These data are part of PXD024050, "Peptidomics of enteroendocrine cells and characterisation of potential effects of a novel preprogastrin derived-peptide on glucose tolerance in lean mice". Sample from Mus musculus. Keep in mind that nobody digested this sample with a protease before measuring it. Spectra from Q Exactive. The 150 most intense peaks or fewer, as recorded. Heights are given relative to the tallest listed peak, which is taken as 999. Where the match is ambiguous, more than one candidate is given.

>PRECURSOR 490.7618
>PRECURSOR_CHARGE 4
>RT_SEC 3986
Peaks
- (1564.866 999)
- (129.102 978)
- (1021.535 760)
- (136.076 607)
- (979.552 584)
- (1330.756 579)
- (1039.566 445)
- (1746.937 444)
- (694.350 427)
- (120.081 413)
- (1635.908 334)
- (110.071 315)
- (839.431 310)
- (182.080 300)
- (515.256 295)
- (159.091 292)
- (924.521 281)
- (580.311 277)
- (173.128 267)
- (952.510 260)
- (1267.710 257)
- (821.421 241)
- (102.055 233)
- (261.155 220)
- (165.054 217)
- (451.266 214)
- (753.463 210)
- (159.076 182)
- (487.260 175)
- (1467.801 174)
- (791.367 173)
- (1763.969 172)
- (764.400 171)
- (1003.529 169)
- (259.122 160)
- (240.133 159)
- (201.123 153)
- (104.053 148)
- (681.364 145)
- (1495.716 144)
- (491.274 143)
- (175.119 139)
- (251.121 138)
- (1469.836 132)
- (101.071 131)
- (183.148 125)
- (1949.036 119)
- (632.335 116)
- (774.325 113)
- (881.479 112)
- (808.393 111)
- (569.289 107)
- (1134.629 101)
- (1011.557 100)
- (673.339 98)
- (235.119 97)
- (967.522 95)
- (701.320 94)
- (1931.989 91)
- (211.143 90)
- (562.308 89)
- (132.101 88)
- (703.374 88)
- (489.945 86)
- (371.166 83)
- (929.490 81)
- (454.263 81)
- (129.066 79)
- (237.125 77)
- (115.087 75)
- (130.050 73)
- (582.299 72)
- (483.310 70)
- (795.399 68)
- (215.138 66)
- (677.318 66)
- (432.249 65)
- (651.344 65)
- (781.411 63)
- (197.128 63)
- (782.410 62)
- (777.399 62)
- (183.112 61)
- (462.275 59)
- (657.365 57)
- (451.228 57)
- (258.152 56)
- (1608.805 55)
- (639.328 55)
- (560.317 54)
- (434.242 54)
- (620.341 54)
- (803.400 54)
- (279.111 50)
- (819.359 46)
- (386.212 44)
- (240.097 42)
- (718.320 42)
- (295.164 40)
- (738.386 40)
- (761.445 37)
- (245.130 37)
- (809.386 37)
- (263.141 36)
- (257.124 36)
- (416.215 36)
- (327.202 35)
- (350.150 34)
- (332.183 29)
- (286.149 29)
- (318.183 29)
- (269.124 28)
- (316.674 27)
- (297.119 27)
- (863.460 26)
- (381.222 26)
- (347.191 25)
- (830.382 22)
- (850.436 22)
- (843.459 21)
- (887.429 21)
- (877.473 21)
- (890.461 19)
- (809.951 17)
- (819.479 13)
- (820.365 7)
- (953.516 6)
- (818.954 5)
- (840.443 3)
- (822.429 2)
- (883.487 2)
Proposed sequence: ASVKGHTTGLSLNNERLY
Estimated confidence: near certain, 99%
PTMs: none
Explained intensity: 33%
Backbone bonds with an ion: 11 of 17
Source protein: Microsomal triglyceride transfer protein large subunit (Mttp, O08601)
Location: 17-34
Protein's organism: Mus musculus
Stretches of unproven order: A1-S2, V3-H6, T8-G9, N14-E15
What each peak is: [(1021.535, "b11-H2O+"), (136.076, "imm Y"), (1039.566, "b11+"), (694.350, "y5+"), (110.071, "imm H"), (839.431, "b9+"), (182.080, "y1+"), (924.521, "a10+"), (580.311, "b6+"), (952.510, "b10+"), (821.421, "b9-H2O+"), (102.055, "imm E"), (451.266, "y3+"), (159.076, "b2+"), (791.367, "y6-NH3+"), (764.400, "b8-H2O+"), (240.133, "b3-H2O+"), (681.364, "b7+"), (808.393, "y6+"), (1134.629, "b12-H2O+"), (1011.557, "a11+"), (562.308, "b6-H2O+"), (677.318, "y5-NH3+"), (434.242, "y3-NH3+"), (295.164, "y2+"), (332.183, "b7-H2O++"), (318.183, "b10+++"), (347.191, "b11+++"), (953.516, "b10+ isotope"), (822.429, "b9-H2O+ isotope")]